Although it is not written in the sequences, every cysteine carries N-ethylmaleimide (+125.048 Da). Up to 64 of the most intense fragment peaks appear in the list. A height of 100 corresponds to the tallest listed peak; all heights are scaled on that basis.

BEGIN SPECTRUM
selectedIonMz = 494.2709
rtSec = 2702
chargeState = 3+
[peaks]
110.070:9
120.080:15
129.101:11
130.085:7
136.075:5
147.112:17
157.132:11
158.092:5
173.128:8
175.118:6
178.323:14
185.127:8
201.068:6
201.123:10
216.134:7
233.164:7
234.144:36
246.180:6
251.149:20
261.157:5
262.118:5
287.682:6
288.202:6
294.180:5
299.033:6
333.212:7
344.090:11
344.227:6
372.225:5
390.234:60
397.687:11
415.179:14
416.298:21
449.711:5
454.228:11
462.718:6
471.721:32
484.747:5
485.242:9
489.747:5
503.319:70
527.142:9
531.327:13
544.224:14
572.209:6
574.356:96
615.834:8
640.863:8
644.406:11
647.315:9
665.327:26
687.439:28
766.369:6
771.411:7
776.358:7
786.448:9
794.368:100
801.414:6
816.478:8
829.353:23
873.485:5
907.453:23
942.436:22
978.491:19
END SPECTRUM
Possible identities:
* LHPTSEELAIGSVK (confident)
Calculated monoisotopic mass: 1479.7933 Da
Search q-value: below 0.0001
Precursor neutral mass: 1479.791 Da
Order not shown by the fragments: L1-H2, P3-E6
Annotation: immonium H at 110.07, y1-H2O at 129.10, y1-NH3 at 130.09, y1 at 147.11, int LA-CO at 157.13, int LA at 185.13, y2 at 246.18, b2 at 251.15, y6++ at 287.68, y3 at 333.21, y7++ at 344.23, y4-H2O at 372.23, y4 at 390.23, b7++ at 397.69, int PTSE at 415.18, b8++ at 454.23, b9++ at 489.75, y5 at 503.32, int PTSEE at 544.22, y6 at 574.36, y12++ at 615.83, b6-H2O at 647.32, b6 at 665.33, y7 at 687.44, a7 at 766.37, b7-H2O at 776.36, b7 at 794.37, y8 at 816.48, b8 at 907.45, b9 at 978.49

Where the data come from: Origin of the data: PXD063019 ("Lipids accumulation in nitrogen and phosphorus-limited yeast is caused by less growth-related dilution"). The study's record names Yarrowia lipolytica and Rhodotorula toruloides. Experimental condition: strain: IFO0880; material: cells; method: label-free data-dependent acquisition, Orbitrap Fusion Lumos. The digest was prepared with trypsin. Frag. method: HCD.